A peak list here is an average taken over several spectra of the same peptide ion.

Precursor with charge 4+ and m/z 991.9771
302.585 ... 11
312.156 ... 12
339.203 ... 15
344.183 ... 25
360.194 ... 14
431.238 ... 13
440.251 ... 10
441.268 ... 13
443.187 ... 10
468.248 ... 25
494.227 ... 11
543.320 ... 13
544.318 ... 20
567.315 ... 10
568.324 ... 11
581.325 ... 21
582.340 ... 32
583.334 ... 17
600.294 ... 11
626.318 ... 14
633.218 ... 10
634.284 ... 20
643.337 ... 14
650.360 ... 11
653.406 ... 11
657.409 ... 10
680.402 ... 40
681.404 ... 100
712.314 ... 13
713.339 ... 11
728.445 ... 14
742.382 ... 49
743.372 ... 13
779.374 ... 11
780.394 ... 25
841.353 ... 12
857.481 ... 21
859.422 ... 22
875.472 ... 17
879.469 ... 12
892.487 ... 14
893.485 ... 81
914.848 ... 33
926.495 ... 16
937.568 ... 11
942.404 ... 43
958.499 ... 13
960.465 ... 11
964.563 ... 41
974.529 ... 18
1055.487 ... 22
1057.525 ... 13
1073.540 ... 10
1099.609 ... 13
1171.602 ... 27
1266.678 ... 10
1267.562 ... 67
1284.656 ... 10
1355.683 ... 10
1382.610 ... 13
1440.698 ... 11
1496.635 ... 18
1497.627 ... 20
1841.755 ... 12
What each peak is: {"y5": 712.314, "y6": 841.353, "y7": 942.404, "y8": 1055.487, "y10": 1267.562, "y10++": 634.284, "y11": 1382.610, "y12": 1496.635, "y15": 1841.755, "b4": 441.268, "b8": 859.422, "b9": 958.499, "b11": 1171.602, "b12": 1284.656, "b13": 1355.683, "b12-H2O": 1266.678, "internal ITE": 344.183, "y12 iso1": 1497.627}
Candidate: VLEVMSEAVNVIAEGEVLQLMN(+0.98)VNDPDITEENYMR
Certainty: 55%
Alternative assignments: VLEVMSEAVNVIAEGEVLQLMNVN(+0.98)DPDITEENYMR (prob. 30%)
Positional isomers that this scan does not fully resolve.
Source protein: Octaprenyl diphosphate synthase (ispB, P0AD57) | Residues: 131-165 | Taxon: Escherichia coli

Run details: Sampled organism(s): Escherichia coli. Fragmentation | HCD.